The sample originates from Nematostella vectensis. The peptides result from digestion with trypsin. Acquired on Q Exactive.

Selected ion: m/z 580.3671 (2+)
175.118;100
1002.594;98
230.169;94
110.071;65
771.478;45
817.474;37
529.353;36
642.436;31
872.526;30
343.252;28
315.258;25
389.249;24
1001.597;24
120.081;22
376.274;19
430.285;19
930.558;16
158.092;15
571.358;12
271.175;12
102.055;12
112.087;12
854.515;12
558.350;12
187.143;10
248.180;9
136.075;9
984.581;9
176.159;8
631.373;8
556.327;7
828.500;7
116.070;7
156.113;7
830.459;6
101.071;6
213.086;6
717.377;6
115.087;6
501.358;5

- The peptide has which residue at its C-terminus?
  It is arginine (R).

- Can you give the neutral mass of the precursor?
  Using (m/z − 1.00728) × 2, the mass is 1158.720 Da.

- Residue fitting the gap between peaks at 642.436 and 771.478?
  Spacing 129.042 -> glutamate (E), residue mass 129.043.

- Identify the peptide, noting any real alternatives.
  (+229.16)-LSVIETIR (confident, 99%)

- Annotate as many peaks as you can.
  y1: 175.118
whole tag: 230.169
b5: 771.478
y7: 817.474
b3: 529.353
b4: 642.436
b6: 872.526
b1: 343.252
a1: 315.258
y3: 389.249
b2: 430.285
y1-NH3: 158.092
parent-H2O²⁺: 571.358
y2-NH3: 271.175
immonium E: 102.055
immonium R-NH3: 112.087
b6-H2O: 854.515
y5: 631.373
a3: 501.358

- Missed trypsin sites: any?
  Missed sites: 0.

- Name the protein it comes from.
  SSD domain-containing protein (NEMVEDRAFT_v1g140877, A7T0W6), residues 40 to 47.

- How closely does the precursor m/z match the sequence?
  Error +1.8 ppm vs. calculated m/z 580.3660.

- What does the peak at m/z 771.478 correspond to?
  The ion b5 gives the peak at m/z 771.478; it corresponds to the first 5 residues (LSVIE), charge 1+.